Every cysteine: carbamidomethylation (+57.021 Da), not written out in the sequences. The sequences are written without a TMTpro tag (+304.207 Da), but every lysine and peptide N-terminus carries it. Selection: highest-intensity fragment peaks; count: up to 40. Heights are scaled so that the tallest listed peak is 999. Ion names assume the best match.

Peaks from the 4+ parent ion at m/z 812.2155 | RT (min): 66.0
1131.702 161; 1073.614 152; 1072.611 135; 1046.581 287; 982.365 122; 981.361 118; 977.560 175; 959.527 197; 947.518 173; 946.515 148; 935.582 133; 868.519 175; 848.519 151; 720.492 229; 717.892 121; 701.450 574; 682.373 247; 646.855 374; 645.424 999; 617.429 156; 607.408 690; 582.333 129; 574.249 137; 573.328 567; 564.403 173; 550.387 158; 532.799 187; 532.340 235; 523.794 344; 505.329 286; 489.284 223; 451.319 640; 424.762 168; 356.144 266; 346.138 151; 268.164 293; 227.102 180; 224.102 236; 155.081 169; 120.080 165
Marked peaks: y1+ +K at 451.319 | y2+ +V at 550.387 | y3+ +G at 607.408 | y4+ +L at 720.492 | y6+ +SQ at 935.582 | y8+ +PV at 1131.702 | b2+ +TV at 505.329 | b4+ +PV at 701.450 | b5+ +F at 848.519 | b6+ +E at 977.560 | b7-H2O+ at 1046.581 | internal PEE at 356.144 | imm. F at 120.080
Possible peptides:
- TVPVFESVEAAVLLPEEPVSQLGVK [0.90]
Modified residues: only the fixed ones | Molecular formula: C137[13C]14H247N29[15N]4O44 | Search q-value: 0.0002 | Protein match: Transducin beta-like protein 3 (TBL3, Q12788) | Order not fixed by the main ion series: T1-V2, P3-V4, S7-E17, P18-V19, S20-Q21

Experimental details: This sample is of Homo sapiens origin. Recorded for this sample: strain: SK-N-BE(2)C; material: cells; medium: DMEM with 10% fetal bovine serum; mixed conditions: Regorafenib vs DMSO vehicle, DHODH shRNA knockdown vs LacZ control; fraction: fraction 7. Proteolysis was carried out with trypsin. How were the spectra acquired? On Orbitrap Fusion Lumos, using HCD.